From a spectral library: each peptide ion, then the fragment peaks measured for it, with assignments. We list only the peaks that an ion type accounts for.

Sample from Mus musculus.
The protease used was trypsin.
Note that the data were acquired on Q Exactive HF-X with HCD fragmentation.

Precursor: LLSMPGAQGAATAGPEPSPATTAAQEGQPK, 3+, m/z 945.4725
1608.791 | 13 [y16+]
1452.708 | 14 [b16+]
1382.690 | 100 [y14+]
1285.637 | 18 [y13+]
1198.605 | 99 [y12+]
1195.582 | 13 [y26++]
1151.591 | 16 [b13-H2O+]
1101.553 | 18 [y11+]
1030.516 | 44 [y10+]
833.406 | 18 [y17++]
828.421 | 30 [y8+]
757.384 | 41 [y7+]
691.848 | 60 [y14++]
686.345 | 17 [y6+]
599.807 | 61 [y12++]
590.801 | 19 [y12-H2O++]
558.290 | 15 [y5+]
482.235 | 14 [internal-PGAQGA]
429.250 | 14 [y4+]
354.176 | 22 [internal-PGAQ]
314.207 | 37 [b3+]
296.197 | 26 [b3-H2O+]
284.123 | 22 [internal-GPE]
244.166 | 55 [y2+]
227.176 | 17 [b2+]
227.103 | 32 [internal-PE]
199.181 | 15 [a2+]
Estimated confidence: high